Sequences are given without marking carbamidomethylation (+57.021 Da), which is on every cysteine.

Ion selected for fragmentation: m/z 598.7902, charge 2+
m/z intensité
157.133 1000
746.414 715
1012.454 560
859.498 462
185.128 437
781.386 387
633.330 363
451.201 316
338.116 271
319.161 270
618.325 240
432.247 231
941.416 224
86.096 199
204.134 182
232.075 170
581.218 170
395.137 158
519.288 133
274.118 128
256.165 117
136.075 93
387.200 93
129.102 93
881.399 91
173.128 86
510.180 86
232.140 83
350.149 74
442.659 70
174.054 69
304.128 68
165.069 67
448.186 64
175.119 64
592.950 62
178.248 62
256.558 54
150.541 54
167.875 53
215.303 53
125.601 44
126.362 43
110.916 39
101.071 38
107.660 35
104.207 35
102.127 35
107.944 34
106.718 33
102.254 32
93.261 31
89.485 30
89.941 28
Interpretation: AIACYWIDGK (prob. 0.99)
Modified residues: only the fixed ones
Molecular formula: C55H81N13O15S
Monoisotopic mass: 1195.5696 Da
Intensity explained: 54%
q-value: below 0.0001
Precursor neutral mass: 1195.566 Da
Peaks accounted for:
- 204.134: y2
- 319.161: y3
- 432.247: y4
- 618.325: y5
- 781.386: y6
- 941.416: y7
- 1012.454: y8
- 185.128: b2
- 256.165: b3
- 129.102: y1-H2O
- 157.133: a2
- 232.075: int AC
- 350.149: int YW
- 395.137: int ACY
- 510.180: int CYW
- 581.218: int ACYW
- 86.096: L/I immonium
- 136.075: Y immonium

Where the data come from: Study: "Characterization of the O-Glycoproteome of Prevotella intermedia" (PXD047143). The biological material was derived from Prevotella intermedia ATCC 25611 = DSM 20706. The sample: strain: ATCC 25611. The enzyme used for digestion was trypsin. Instrument of acquisition: Orbitrap Fusion Lumos.